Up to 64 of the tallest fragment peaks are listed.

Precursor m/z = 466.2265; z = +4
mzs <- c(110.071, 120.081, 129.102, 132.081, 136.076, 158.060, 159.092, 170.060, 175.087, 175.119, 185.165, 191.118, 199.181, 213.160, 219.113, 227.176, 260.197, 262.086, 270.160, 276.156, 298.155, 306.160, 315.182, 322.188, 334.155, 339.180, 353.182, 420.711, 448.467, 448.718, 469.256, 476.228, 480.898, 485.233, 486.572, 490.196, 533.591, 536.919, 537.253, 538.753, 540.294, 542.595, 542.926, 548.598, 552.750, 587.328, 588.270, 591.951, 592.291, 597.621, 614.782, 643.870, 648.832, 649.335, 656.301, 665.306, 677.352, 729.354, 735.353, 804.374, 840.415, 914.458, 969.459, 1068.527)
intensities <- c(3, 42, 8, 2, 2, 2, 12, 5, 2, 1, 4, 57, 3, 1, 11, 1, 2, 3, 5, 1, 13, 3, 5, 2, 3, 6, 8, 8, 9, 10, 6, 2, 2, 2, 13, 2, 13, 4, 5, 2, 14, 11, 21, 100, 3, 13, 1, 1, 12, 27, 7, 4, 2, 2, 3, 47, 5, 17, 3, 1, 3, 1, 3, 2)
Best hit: AFWKTC[+57.0215]VEYHAFFR
Confidence: almost certain, 99%
Runners-up: none
Elemental formula: C90H120N22O20S
Calculated mass: 1860.8770 Da
Error: -0.1 ppm
Matched intensity: 73%
Neutral mass: 1860.877 Da
Order not fixed by the main ion series: none
Fragment matches:
imm H	110.071
imm F	120.081
imm Y	136.076
imm W	159.092
y1	175.119
a2	191.118
b2	219.113
int. TC[+57.0215]	262.086
int. FW-CO	306.160
int. WK	315.182
y2	322.188
int. FW	334.155
y5^2+	339.180
y6^2+	420.711
y13^4+	448.467
y13^4+ 13C	448.718
y3	469.256
y7-H2O^2+	476.228
y7^2+	485.233
y11^3+	486.572
int. TC[+57.0215]VE	490.196
y4	540.294
y12^3+	548.598
y13^3+	597.621
y9^2+	614.782
y10-H2O^2+	656.301
y10^2+	665.306
y5	677.352
y11^2+	729.354
y6	840.415
y7	969.459
y8	1068.527

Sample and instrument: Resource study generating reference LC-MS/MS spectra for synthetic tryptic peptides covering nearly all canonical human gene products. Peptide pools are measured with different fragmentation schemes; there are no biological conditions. Recorded for this sample: run type: standard. Dissociation method: HCD. Material: synthetic peptides.